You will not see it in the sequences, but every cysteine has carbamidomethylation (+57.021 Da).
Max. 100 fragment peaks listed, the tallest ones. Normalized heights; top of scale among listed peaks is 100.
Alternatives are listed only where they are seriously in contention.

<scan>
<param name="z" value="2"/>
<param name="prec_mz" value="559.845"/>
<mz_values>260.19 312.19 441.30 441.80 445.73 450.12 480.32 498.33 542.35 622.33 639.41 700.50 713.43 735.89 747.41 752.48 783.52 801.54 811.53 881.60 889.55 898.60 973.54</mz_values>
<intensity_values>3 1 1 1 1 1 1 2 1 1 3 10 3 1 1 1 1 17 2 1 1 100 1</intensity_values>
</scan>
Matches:
1. GYPTIK[hydroxyisobutyryl]ILK	0.90
Formula: C54H91N11O14
Monoisotopic mass: 1117.6747 Da
Backbone bonds with an ion: 4 of 8
Order not fixed by the main ion series: G1-Y2, I5-I7, L8-K9
Marked peaks: {"y2": 260.19, "y7-NH3(2+)": 441.30, "y7-NH3(2+) 13C": 441.80, "int TIK[hydroxyisobutyryl]I": 542.35, "int PTIK[hydroxyisobutyryl]I": 639.41, "y5": 700.50, "y6-H2O": 783.52, "y6": 801.54, "y7": 898.60}

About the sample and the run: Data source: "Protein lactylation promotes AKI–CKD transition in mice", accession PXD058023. In terms of species, the sample is from Mus musculus. The sample: material: kidney. The protease used was trypsin. Measured on timsTOF Pro. Peaks come from MaxQuant's processed lists, in which most multiply charged fragments are given as 1+.